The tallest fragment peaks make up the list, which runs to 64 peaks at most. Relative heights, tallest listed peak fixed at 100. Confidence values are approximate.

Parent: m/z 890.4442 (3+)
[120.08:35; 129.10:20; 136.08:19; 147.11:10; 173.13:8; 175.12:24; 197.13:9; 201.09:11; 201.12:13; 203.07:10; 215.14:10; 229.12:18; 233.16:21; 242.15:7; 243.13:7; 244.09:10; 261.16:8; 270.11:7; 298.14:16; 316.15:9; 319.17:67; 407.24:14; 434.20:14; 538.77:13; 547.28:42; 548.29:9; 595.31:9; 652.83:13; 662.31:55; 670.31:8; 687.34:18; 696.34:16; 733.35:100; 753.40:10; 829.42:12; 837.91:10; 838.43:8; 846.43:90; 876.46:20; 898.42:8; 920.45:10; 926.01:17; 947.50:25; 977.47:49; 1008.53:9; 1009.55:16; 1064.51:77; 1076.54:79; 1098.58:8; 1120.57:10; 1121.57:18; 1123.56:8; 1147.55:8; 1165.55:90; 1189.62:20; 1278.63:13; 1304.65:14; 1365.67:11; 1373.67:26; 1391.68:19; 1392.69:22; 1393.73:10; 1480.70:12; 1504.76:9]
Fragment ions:
175.12 y1
319.17 y3
434.20 y4
547.28 y5
662.31 y6
733.35 y7
846.43 y8
977.47 y9
1064.51 y10
1165.55 y11
1278.63 y12
1365.67 y13
1480.70 y14
407.24 b4
876.46 b9
947.50 b10
1076.54 b11
538.77 b11 2+
1189.62 b12
595.31 b12 2+
1304.65 b13
652.83 b13 2+
1391.68 b14
696.34 b14 2+
1504.76 b15
1147.55 y11-H2O
1373.67 b14-H2O
687.34 b14-H2O 2+
837.91 b17-H2O 2+
129.10 a2
173.13 internal SL-CO
197.13 internal LT-H2O
201.09 internal AE
201.12 internal SL
203.07 internal DS
215.14 internal LT
229.12 internal LD
243.13 internal EI
1392.69 b14 13C
Ranking:
  GVIHPGSLDAEIDSLTSMLADLDGSR - 0.99
Molecular formula: C112H185N31O42S
Theoretical neutral mass: 2668.3014 Da
Cleavages seen: 17 of 25
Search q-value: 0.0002
Neutral mass: 2668.311 Da

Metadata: The digestion used trypsin. Fragmentation by HCD.